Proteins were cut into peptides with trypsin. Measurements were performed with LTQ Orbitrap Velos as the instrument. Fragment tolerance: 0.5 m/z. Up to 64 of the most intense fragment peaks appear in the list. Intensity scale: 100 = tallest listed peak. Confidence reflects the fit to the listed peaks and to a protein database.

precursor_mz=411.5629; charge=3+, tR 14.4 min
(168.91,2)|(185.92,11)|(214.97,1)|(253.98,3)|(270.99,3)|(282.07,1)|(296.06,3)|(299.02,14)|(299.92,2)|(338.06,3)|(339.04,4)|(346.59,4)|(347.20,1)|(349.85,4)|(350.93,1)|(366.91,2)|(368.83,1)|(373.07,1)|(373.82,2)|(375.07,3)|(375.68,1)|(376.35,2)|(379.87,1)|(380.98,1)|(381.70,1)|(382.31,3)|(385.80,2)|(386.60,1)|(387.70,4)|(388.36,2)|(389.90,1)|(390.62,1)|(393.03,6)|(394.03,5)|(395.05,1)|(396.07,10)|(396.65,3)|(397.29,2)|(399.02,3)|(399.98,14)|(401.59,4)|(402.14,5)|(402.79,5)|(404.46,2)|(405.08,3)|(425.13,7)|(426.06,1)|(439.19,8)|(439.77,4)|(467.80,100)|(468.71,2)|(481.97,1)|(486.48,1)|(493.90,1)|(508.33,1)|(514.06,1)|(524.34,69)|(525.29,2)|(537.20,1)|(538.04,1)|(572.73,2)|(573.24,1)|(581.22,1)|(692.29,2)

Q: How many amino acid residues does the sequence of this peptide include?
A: It has 11 residues.

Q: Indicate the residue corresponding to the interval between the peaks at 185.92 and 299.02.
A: With a residue mass of 113.08, leucine or isoleucine (L/I) matches the gap of 113.10.

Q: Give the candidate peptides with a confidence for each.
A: ANIGKPQVSYR
Match probability: 99%

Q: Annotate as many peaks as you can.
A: 185.92 -> b2, 270.99 -> a3, 299.02 -> b3, 339.04 -> b4-NH3, 375.07 -> y6++, 396.07 -> b8-H2O++ or b8-NH3++, 425.13 -> y3, 426.06 -> y3 isotope, 467.80 -> y8++, 524.34 -> y9++ or y4

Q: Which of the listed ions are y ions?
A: y3, y6 and y8.

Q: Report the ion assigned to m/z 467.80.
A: Identity of m/z 467.80: y8++ - the last 8 residues (GKPQVSYR), charge 2+.

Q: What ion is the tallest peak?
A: That's y8++ at m/z 467.80, in other words the last 8 residues (GKPQVSYR), charge 2+.